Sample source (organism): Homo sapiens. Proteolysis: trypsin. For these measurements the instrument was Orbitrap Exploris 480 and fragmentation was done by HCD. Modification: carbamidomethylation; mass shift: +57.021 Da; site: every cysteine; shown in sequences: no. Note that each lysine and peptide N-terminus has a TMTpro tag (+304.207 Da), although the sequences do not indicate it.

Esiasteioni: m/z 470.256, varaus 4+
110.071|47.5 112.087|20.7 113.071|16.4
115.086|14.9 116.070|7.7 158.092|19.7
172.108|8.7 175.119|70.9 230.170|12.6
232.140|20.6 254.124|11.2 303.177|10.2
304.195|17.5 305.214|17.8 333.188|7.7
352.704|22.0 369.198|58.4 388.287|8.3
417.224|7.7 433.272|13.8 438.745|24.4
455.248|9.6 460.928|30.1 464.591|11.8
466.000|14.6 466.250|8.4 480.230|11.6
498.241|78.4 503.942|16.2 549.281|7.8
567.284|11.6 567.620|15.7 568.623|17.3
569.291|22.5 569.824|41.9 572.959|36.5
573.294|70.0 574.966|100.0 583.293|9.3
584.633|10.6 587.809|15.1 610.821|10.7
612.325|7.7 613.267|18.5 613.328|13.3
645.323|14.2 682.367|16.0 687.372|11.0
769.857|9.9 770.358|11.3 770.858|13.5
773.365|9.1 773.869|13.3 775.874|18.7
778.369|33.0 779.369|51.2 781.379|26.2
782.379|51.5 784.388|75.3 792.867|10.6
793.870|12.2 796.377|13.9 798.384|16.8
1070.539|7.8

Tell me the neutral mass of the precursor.
Applying (m/z − 1.00728) × 4 yields 1876.995 Da.

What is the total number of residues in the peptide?
It has 10 residues.

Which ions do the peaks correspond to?
y1 at 175.119 | y2 at 232.140 | y3 at 369.198 | y4 at 498.241 | y5 at 613.267 | y7^2 at 587.809 | y8^2 at 645.323 | b1 at 433.272 | b3^2 at 352.704 | b4^2 at 417.224 | b6^3 at 460.928 | b7^3 at 503.942 | y1-NH3 at 158.092 | y4-H2O at 480.230 | b3-NH3 at 687.372 | parent-NH3^4 at 466.000 | Imm-H at 110.071 | Imm-R-NH3 at 112.087 | cleaved tag at 305.214 | parent-NH3^4 isotope at 466.250

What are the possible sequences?
* QRDEKDEHGR (confidence 0.99)

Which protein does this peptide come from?
Heterogeneous nuclear ribonucleoprotein U-like protein 2 (HNRNPUL2, Q1KMD3), residues 203 to 212.